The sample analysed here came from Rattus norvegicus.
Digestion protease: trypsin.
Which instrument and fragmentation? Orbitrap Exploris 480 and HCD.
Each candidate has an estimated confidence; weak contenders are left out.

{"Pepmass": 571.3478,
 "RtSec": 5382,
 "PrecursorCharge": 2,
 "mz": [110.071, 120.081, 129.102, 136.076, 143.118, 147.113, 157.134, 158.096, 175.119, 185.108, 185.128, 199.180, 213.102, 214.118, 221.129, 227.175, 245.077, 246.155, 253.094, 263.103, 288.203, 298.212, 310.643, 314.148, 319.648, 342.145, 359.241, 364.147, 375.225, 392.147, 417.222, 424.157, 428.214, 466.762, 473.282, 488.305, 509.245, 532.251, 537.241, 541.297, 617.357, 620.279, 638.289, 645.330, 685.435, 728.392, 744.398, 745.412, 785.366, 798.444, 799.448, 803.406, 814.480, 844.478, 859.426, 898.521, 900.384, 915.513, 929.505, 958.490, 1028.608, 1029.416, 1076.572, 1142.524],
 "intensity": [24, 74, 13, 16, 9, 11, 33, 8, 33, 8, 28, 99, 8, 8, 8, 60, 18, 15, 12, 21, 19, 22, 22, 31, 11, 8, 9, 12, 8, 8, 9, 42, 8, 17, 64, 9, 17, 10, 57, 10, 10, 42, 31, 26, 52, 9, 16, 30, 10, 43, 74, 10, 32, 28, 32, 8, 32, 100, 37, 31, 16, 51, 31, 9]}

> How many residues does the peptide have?
Peptide length = 10 residues.

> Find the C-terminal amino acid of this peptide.
Lysine, written K.

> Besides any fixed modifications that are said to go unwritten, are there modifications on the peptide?
No modification to report.

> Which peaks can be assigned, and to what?
y1 +K = 147.11, y3 +LD = 375.23, y4 +L = 488.31, y5 +E = 617.36, y6 +Q = 745.41, y7 +V = 844.48, y8 +A = 915.51, y9 +L = 1028.61, b2 +LL = 227.18, b3 +A = 298.21, y1-H2O = 129.10, y6-NH3 = 728.39, a2 = 199.18, internal AVQE = 428.21

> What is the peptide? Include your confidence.
LLAVQELLDK, probability 99%

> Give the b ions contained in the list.
b2 and b3.